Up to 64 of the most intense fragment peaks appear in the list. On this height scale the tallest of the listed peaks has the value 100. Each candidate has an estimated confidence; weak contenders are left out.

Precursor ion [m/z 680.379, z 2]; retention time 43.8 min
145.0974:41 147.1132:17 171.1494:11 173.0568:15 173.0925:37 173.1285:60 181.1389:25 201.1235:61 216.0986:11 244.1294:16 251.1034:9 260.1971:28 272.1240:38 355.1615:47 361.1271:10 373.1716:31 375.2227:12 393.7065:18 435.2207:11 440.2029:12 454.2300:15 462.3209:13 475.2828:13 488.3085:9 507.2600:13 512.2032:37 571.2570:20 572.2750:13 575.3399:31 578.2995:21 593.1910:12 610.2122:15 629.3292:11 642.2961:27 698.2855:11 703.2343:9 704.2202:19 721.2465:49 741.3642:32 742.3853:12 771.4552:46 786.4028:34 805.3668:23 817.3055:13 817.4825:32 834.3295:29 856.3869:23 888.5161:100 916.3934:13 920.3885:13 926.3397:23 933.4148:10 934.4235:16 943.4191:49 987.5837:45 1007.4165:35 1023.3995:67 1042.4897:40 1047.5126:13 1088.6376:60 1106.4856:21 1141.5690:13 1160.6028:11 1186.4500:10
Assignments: 147.1132 is y1 +K | 260.1971 is y2 +L | 375.2227 is y3 +D | 488.3085 is y4 +I | 575.3399 is y5 +S | 817.4825 is y6 +K[+114.0429] | 888.5161 is y7 +A | 987.5837 is y8 +V | 1088.6376 is y9 +T | 173.0568 is b2 +DG | 272.1240 is b3 +V | 373.1716 is b4 +T | 355.1615 is b4-H2O | 454.2300 is b5-H2O | 244.1294 is a3
Peptide: DGVTVAK[+114.0429]SIDLK
Reliability: confident
Mods: a diglycine remnant of ubiquitin on K7; Formula: C58H102N16O21; Theoretical neutral mass: 1358.7405 Da; Cleavages seen: 10 of 11; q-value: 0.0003; Protein match: 60 kDa heat shock protein, mitochondrial (HSPD1, P10809); Protein positions: 76-87; Organism: Homo sapiens; Precursor neutral mass: 1358.743 Da; Order not shown by the fragments: D1-G2

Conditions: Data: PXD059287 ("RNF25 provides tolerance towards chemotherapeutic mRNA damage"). The sample originates from Homo sapiens. The sample: strain: HAP1; material: cells; dose: 5 µM; time: 4 hours; extract: diGly (ubiquitin remnant) peptide enrichment. Digested with trypsin. Mass spectrometer: Q Exactive Plus. Fragmentation method: HCD.